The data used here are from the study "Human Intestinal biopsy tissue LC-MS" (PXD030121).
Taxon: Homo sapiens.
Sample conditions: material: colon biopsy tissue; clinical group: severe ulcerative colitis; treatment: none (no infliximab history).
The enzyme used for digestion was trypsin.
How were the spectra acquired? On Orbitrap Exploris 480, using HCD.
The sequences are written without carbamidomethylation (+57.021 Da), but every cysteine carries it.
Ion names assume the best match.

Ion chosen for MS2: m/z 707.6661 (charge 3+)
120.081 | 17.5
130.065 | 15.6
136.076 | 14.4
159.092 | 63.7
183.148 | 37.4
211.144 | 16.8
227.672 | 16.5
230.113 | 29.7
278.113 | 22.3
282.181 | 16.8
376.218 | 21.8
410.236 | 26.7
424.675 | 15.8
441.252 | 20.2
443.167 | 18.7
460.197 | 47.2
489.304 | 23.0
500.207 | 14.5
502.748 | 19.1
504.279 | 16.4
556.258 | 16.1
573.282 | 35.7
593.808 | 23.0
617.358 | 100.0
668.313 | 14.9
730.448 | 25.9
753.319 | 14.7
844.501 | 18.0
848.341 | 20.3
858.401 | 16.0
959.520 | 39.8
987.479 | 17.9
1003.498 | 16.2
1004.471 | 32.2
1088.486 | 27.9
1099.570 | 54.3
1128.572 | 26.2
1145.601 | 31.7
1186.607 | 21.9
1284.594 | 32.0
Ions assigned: 159.092 immonium W, 230.113 TQ internal, 376.218 y3, 424.675 b6²⁺, 443.167 b3-NH3, 460.197 b3, 489.304 y4, 556.258 b4-NH3, 573.282 b4, 617.358 y6, 730.448 y7, 844.501 y8, 848.341 b6, 959.520 y9, 1128.572 y10-NH3, 1145.601 y10
First choice: CQK[Carbamyl]ICDQWDNLGALTQK (55%); else [Carbamyl]-CQKICDQWDNLGALTQK (35%)
Same sequence; the site is what is uncertain.
Protein match: Alpha-actinin-1 (ACTN1, P12814) | Location: 476-492 | Taxon: Homo sapiens